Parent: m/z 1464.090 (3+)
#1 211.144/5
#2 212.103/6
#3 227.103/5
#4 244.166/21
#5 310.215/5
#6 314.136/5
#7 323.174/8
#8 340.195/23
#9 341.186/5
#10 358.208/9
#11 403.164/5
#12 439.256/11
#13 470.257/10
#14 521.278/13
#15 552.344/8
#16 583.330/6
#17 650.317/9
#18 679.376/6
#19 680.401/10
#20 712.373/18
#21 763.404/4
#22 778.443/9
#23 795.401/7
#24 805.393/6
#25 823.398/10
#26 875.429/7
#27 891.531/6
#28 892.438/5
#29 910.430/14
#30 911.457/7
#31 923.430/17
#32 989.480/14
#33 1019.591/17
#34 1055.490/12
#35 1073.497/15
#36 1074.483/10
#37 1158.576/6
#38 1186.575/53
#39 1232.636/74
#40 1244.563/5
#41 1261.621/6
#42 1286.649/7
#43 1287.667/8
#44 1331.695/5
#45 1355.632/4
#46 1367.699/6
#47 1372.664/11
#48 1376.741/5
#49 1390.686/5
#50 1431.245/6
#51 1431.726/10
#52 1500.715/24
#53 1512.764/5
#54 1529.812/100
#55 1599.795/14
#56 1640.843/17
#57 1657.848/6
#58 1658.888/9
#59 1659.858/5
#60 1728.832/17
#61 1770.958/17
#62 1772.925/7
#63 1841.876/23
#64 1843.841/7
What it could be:
1. APTDLSTHSYIWQVENPNKPELVLQPTVPLVC(cam)LEYNPK (99%)
Mods: carbamidomethylation on C32
Molecular formula: C200H309N49O60S
Monoisotopic mass: 4389.2355 Da
Backbone bonds with an ion: 19 of 37
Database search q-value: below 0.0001
Residues the ladder does not order: A1-H8, N16-V23, P26-T27, P29-V31, P37-K38
Assigned peaks: 211.144 internal PL, 212.103 internal NP, 227.103 internal PE, 244.166 y2, 310.215 internal VPL, 314.136 internal PTD, 341.186 y3-NH3, 358.208 y3, 403.164 internal C(cam)LE, 439.256 internal PELV, 521.278 y4, 552.344 internal PELVL, 583.330 internal PLVC(cam)L, 650.317 y5, 679.376 internal PNKPEL, 680.401 internal PELVLQ, 712.373 internal PLVC(cam)LE, 763.404 y6, 795.401 a8, 805.393 b8-H2O, 823.398 b8, 910.430 b9, 923.430 y7, 1055.490 b10-H2O, 1073.497 b10, 1158.576 a11, 1186.575 b11, 1232.636 y10, 1331.695 y11, 1372.664 b12, 1431.245 b25^2, 1500.715 b13, 1512.764 y13-NH3, 1529.812 y13, 1599.795 b14, 1640.843 y14-NH3, 1657.848 y14, 1728.832 b15, 1770.958 y15

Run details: For digestion, trypsin was used. The spectra were recorded on Orbitrap Fusion Lumos.